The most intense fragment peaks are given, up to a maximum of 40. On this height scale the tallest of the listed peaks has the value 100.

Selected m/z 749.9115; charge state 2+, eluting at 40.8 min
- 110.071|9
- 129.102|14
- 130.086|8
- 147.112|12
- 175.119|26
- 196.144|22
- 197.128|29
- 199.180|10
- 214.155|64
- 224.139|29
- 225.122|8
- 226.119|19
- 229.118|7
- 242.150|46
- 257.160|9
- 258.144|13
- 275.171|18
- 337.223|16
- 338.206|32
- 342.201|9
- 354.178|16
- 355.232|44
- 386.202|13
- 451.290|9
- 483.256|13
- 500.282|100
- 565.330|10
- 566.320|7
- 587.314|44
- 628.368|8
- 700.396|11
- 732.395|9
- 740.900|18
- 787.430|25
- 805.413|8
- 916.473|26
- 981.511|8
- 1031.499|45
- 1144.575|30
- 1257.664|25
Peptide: QLLLDESLSPQQK
Conf.: 99%
Also possible: n/a
Elemental formula: C65H111N17O23
Calculated monoisotopic mass: 1497.8039 Da
Bond coverage: 10 of 12
Observed mass: 1497.808 Da
Stretches of unproven order: Q1-L2, P10-Q11
Fragment matches:
- 110.071|9 <unknown>
- 129.102|14 <y1-H2O+>
- 130.086|8 <y1-NH3+>
- 147.112|12 <y1+>
- 175.119|26 <unknown>
- 196.144|22 <unknown>
- 197.128|29 <unknown>
- 199.180|10 <unknown>
- 214.155|64 <a2+>
- 224.139|29 <b2-H2O+>
- 225.122|8 <b2-NH3+>
- 226.119|19 <internal PQ>
- 229.118|7 <internal LD>
- 242.150|46 <b2+>
- 257.160|9 <y2-H2O+>
- 258.144|13 <y2-NH3+>
- 275.171|18 <y2+>
- 337.223|16 <b3-H2O+>
- 338.206|32 <b3-NH3+>
- 342.201|9 <internal LLD>
- 354.178|16 <internal PQQ>
- 355.232|44 <b3+>
- 386.202|13 <y3-NH3+>
- 451.290|9 <b4-NH3+>
- 483.256|13 <y4-NH3+>
- 500.282|100 <y4+>
- 565.330|10 <b5-H2O+>
- 566.320|7 <b5-NH3+>
- 587.314|44 <y5+>
- 628.368|8 <unknown>
- 700.396|11 <y6+>
- 732.395|9 <unknown>
- 740.900|18 <precursor-H2O++>
- 787.430|25 <y7+>
- 805.413|8 <unknown>
- 916.473|26 <y8+>
- 981.511|8 <unknown>
- 1031.499|45 <y9+>
- 1144.575|30 <y10+>
- 1257.664|25 <y11+>

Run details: Proteins were subjected to digestion with trypsin. These are HCD spectra acquired on Q Exactive.